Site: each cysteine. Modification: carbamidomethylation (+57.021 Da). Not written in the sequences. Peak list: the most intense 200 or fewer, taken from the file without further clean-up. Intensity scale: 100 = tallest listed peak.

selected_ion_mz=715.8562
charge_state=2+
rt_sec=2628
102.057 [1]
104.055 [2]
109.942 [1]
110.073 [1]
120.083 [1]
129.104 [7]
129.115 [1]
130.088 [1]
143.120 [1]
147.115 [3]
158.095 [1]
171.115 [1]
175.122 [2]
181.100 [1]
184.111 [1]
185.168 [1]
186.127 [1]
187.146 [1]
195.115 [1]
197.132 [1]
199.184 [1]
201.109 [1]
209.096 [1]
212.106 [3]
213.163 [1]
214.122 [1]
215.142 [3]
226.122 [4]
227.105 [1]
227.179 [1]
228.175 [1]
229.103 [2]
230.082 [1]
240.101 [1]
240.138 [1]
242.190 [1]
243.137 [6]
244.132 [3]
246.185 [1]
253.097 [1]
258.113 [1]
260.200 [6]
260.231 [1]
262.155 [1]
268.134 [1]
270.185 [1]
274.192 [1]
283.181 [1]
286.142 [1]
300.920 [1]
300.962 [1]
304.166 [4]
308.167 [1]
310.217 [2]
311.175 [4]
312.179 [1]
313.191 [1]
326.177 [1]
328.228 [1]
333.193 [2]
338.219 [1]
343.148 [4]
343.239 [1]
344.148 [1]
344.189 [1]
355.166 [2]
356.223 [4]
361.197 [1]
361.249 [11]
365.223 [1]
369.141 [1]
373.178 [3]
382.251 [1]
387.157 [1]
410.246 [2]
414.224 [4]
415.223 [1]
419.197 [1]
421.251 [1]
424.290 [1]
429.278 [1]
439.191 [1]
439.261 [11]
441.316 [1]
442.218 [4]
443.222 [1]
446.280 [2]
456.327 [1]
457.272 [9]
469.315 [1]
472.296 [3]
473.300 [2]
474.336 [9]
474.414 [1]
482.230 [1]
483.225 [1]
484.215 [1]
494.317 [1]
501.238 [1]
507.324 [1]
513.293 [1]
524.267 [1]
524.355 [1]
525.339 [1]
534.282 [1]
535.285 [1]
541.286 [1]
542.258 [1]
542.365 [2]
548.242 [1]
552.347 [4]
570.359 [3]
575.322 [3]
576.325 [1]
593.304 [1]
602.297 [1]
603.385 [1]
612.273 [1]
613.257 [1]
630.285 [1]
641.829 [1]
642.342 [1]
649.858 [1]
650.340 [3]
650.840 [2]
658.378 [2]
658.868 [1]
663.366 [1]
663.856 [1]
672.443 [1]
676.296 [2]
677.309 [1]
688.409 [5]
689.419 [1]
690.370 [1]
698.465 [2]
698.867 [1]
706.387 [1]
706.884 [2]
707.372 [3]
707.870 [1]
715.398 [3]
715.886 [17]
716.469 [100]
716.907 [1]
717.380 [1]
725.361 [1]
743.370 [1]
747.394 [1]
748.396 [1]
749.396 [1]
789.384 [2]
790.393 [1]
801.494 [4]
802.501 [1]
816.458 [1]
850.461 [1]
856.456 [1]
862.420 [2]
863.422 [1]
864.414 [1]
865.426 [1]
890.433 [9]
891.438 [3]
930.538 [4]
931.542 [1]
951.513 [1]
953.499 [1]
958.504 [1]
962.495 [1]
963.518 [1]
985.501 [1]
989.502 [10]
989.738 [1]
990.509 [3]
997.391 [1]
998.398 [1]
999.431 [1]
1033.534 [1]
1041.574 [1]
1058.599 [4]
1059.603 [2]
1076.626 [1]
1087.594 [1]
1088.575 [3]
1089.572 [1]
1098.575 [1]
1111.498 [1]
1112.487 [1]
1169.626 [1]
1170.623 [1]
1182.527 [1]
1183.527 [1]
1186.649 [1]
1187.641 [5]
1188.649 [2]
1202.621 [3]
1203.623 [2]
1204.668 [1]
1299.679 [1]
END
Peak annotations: 175.122 -> y1; 304.166 -> y2; 419.197 -> y3; 548.242 -> y4; 676.296 -> y5; 789.384 -> y6; 890.433 -> y7; 989.502 -> y8; 1088.575 -> y9; 1202.621 -> y10; 1299.679 -> y11; 650.340 -> y11^2; 229.103 -> b2; 343.148 -> b3; 442.218 -> b4; 541.286 -> b5; 642.342 -> b6; 158.095 -> y1-NH3; 593.304 -> y10-NH3^2; 641.829 -> y11-NH3^2; 524.267 -> b5-NH3; 201.109 -> a2; 414.224 -> a4; 513.293 -> a5; 311.175 -> int. PNV; 313.191 -> int. NVV; 410.246 -> int. PNVV; 102.057 -> immonium E; 104.055 -> immonium M; 129.115 -> immonium R; 312.179 -> int. PNV M+1; 344.148 -> b3 M+1; 415.223 -> a4 M+1; 443.222 -> b4 M+1; 650.840 -> y11^2 M+1; 790.393 -> y6 M+1; 891.438 -> y7 M+1; 990.509 -> y8 M+1; 1089.572 -> y9 M+1; 1203.623 -> y10 M+1
Leading candidate: MPNVVTLQEDER (fairly confident)
Elemental formula: C59H99N17O22S | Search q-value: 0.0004 | Measured neutral mass: 1429.698 Da

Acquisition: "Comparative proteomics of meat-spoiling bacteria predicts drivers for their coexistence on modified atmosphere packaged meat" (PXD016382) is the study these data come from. Experimental condition: material: bacterial cells; medium: meat simulation medium; time: exponential growth phase. The peptides come from proteins digested with trypsin. Precursors were fragmented using HCD; instrument: Q Exactive HF-X.